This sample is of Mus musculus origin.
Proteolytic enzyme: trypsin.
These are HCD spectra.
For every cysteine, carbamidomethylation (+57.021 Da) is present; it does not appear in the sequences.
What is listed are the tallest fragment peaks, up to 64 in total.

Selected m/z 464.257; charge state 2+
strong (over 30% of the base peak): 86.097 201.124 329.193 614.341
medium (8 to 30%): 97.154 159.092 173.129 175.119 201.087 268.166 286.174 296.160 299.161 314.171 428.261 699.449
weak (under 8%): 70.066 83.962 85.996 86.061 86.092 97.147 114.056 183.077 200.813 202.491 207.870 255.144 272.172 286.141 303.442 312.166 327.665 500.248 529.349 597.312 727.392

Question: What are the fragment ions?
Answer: 175.119 [y1] | 272.172 [y2] | 329.193 [y3] | 428.261 [y4] | 614.341 [y5] | 114.056 [b1] | 201.087 [b2] | 314.171 [b3] | 500.248 [b4] | 255.144 [y2-NH3] | 312.166 [y3-NH3] | 597.312 [y5-NH3] | 299.161 [y5-NH3²⁺] | 183.077 [b2-H2O] | 296.160 [b3-H2O] | 86.061 [a1] | 286.174 [a3] | 173.129 [int SI-CO] | 201.124 [int SI] | 70.066 [P immonium] | 86.097 [L/I immonium] | 159.092 [W immonium]

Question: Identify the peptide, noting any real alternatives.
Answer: (ac)-ASIWVGPR
ID confidence: 99%

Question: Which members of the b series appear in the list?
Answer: b1, b2, b3 and b4.

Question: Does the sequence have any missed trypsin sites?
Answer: No missed cleavages.

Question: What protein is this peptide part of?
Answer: Annexin A3 (Anxa3, O35639), residues 2 to 9.

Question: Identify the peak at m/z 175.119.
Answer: m/z 175.119 represents y1, namely the last residue (R), charge 1+.